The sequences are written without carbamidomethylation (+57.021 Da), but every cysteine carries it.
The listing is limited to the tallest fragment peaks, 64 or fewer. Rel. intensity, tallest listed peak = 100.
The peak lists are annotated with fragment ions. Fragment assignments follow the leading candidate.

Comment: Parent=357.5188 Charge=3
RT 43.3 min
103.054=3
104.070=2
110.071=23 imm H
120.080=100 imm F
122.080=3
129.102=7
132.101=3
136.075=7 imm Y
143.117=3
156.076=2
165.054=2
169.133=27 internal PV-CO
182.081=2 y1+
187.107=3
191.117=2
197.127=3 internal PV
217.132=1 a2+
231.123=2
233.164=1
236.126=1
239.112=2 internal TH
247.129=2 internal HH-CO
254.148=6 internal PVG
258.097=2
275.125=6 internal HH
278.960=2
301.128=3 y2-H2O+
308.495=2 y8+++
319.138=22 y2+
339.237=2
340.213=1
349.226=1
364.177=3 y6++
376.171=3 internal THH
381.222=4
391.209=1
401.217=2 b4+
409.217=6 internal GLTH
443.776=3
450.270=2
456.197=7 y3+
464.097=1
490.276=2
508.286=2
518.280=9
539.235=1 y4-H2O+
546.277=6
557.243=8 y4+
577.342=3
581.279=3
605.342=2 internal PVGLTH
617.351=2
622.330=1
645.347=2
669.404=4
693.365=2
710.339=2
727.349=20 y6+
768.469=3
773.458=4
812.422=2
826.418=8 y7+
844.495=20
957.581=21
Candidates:
1. FPVGLTHHY (99%)
Theoretical neutral mass: 1069.5345 Da
Precursor mass error: +0.1 ppm
Share of listed intensity explained: 65%
Stretches of unproven order: none

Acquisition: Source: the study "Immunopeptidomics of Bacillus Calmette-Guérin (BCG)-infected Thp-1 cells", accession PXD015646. Undigested sample; no protease applied. Instrument used: Orbitrap Fusion Lumos.